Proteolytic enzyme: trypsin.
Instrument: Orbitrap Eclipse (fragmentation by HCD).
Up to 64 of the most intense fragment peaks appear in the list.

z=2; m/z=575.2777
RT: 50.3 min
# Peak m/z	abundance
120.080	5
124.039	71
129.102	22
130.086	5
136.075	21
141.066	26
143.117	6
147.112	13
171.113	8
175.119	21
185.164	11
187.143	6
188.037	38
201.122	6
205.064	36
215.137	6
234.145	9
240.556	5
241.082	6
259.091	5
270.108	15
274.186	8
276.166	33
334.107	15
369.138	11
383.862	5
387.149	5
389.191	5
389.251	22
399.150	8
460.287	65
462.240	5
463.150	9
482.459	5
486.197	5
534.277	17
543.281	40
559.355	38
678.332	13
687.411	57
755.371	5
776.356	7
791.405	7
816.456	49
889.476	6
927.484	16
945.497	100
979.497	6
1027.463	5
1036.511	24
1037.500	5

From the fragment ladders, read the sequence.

With m/z 575.2777 and charge 2+, the precursor has a neutral mass of 1148.541 Da.

The y ladder begins at 19.018 (water plus a proton) and is read from the C-terminus:
y1 175.119: +156.101 = R
y2 276.166: +101.047 = T
y3 389.251: +113.085 = L/I
y4 460.287: +71.036 = A
y5 559.355: +99.068 = V
y6 687.411: +128.056 = Q
y7 816.456: +129.045 = E
y8 945.497: +129.041 = E
MH+ exceeds the last y ion by 204.05, corresponding to a gap that could be G + M(+15.99)

b series read N-terminus first; origin at a proton (1.007):
b2 205.064: +204.057 = a gap that could be G + M(+15.99)
b3 334.107: +129.043 = E
b4 463.150: +129.043 = E

Sequence with mass gaps: <204.057>EEQVALTR. L = Leu or Ile.

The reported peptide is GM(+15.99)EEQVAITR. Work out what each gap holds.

GM(+15.99) accounts for the 204.057 gap (calc. 204.057).
Peptide mass: 1148.550 Da (calculated).

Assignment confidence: 0.99
Fragment matches: 175.119 is y1 | 276.166 is y2 | 389.251 is y3 | 460.287 is y4 | 559.355 is y5 | 687.411 is y6 | 816.456 is y7 | 945.497 is y8 | 205.064 is b2 | 334.107 is b3 | 463.150 is b4 | 927.484 is y8-H2O | 141.066 is b2-CH4SO | 270.108 is b3-CH4SO | 399.150 is b4-CH4SO | 543.281 is precursor-CH4SO++ | 143.117 is VA-CO internal | 171.113 is VA internal | 187.143 is IT-CO internal | 215.137 is IT internal | 241.082 is EE-H2O internal | 259.091 is EE internal | 369.138 is EEQ-H2O internal | 387.149 is EEQ internal